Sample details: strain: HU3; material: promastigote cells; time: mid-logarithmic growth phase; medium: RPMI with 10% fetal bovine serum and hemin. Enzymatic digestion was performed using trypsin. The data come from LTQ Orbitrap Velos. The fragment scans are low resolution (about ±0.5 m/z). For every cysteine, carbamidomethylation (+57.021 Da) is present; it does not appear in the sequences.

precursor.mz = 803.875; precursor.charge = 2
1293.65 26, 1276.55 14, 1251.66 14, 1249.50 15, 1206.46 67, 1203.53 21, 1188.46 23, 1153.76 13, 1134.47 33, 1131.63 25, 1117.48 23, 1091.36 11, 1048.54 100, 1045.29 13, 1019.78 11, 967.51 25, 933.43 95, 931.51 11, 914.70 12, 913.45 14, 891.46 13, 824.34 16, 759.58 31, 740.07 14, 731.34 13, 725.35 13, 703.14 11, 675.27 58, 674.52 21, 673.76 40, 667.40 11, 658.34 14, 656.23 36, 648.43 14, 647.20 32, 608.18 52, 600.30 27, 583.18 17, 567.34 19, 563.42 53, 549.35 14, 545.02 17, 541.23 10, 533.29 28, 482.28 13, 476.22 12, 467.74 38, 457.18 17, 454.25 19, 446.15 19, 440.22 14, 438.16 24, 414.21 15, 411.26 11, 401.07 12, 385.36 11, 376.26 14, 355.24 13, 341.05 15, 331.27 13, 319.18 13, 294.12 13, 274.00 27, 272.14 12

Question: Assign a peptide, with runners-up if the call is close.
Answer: ALESGTDPCLSATER
Estimated probability: 99%
Next best: none close

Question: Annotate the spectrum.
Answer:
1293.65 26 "y12", 1276.55 14 "?", 1251.66 14 "?", 1249.50 15 "?", 1206.46 67 "y11", 1203.53 21 "?", 1188.46 23 "?", 1153.76 13 "?", 1134.47 33 "?", 1131.63 25 "b11", 1117.48 23 "?", 1091.36 11 "?", 1048.54 100 "y9", 1045.29 13 "?", 1019.78 11 "?", 967.51 25 "?", 933.43 95 "y8", 931.51 11 "b9", 914.70 12 "?", 913.45 14 "b9-H2O", 891.46 13 "?", 824.34 16 "?", 759.58 31 "y14-H2O++", 740.07 14 "?", 731.34 13 "?", 725.35 13 "?", 703.14 11 "?", 675.27 58 "?", 674.52 21 "?", 673.76 40 "?", 667.40 11 "?", 658.34 14 "y6-H2O", 656.23 36 "?", 648.43 14 "?", 647.20 32 "y12++", 608.18 52 "?", 600.30 27 "?", 583.18 17 "?", 567.34 19 "?", 563.42 53 "y5", 549.35 14 "?", 545.02 17 "?", 541.23 10 "b6-H2O", 533.29 28 "?", 482.28 13 "?", 476.22 12 "y4", 467.74 38 "?", 457.18 17 "?", 454.25 19 "?", 446.15 19 "?", 440.22 14 "b5-H2O", 438.16 24 "?", 414.21 15 "?", 411.26 11 "?", 401.07 12 "b4", 385.36 11 "?", 376.26 14 "?", 355.24 13 "?", 341.05 15 "?", 331.27 13 "?", 319.18 13 "?", 294.12 13 "?", 274.00 27 "?", 272.14 12 "?"

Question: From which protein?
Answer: Guanine deaminase (GDA, A7LBL4), residues 350 to 364 (other genes whose proteins hold it: 2).

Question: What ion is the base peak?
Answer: Ion y9 is the peak at m/z 1048.54: the last 9 residues (DPCLSATER), charge 1+.

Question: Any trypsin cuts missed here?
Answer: None were missed.

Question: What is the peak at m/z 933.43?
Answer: For m/z 933.43, the assignment is y8: the last 8 residues (PCLSATER), charge 1+.